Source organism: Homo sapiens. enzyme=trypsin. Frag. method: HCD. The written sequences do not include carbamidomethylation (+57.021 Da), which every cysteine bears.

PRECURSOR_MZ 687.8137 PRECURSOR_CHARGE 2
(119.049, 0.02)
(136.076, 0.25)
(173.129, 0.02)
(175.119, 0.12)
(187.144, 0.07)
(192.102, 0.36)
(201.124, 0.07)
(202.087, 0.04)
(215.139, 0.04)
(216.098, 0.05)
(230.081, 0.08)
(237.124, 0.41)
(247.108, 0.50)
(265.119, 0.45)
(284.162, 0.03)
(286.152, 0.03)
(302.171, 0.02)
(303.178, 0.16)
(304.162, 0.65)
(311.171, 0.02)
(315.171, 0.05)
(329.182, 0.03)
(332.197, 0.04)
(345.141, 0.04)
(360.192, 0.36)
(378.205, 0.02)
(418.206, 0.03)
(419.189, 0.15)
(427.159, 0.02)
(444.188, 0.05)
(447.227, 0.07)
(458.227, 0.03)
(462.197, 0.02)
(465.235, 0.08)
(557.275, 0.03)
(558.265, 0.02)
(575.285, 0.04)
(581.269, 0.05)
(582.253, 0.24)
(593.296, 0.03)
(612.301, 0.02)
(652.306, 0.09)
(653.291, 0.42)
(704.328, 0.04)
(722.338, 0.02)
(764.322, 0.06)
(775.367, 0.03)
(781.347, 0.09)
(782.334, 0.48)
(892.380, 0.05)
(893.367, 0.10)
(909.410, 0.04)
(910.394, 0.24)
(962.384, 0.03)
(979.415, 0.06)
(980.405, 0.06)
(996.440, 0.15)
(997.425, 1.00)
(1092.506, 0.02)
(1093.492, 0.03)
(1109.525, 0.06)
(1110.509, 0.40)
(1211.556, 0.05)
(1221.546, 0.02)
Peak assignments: 175.12 = y_1 +R, 304.16 = y_2 +Q(+0.98), 419.19 = y_3 +D, 582.25 = y_4 +Y, 653.29 = y_5 +A, 782.33 = y_6 +E, 910.39 = y_7 +Q, 997.43 = y_8 +S, 1110.51 = y_9 +I, 1211.56 = y_10 +T, 265.12 = b_2 +YT, 378.21 = b_3 +I, 465.24 = b_4 +S, 593.30 = b_5 +Q, 722.34 = b_6 +E, 286.15 = y_2-H2O, 764.32 = y_6-H2O, 892.38 = y_7-H2O, 893.37 = y_7-NH3, 979.42 = y_8-H2O, 980.41 = y_8-NH3, 1092.51 = y_9-H2O, 1093.49 = y_9-NH3, 247.11 = b_2-H2O, 360.19 = b_3-H2O, 447.23 = b_4-H2O, 575.29 = b_5-H2O, 704.33 = b_6-H2O, 775.37 = b_7-H2O, 237.12 = a_2, 173.13 = int(IS-CO), 187.14 = int(TI-CO), 201.12 = int(IS), 215.14 = int(TI), 216.10 = int(SQ), 284.16 = int(TIS-H2O), 302.17 = int(TIS), 311.17 = int(ISQ-H2O), 329.18 = int(ISQ), 345.14 = int(SQE), 458.23 = int(ISQE), 136.08 = imm. Y
Possible peptides:
#1 YTISQEAYDQ(+0.98)R (secure)
Modifications: deamidation on Q10
Monoisotopic mass: 1373.6099 Da
Precursor mass error: +2.1 ppm
Share of listed intensity explained: 82%
Cleavages seen: 10 of 10
Organism: Homo sapiens
Precursor neutral mass: 1373.613 Da
Order taken from the database: none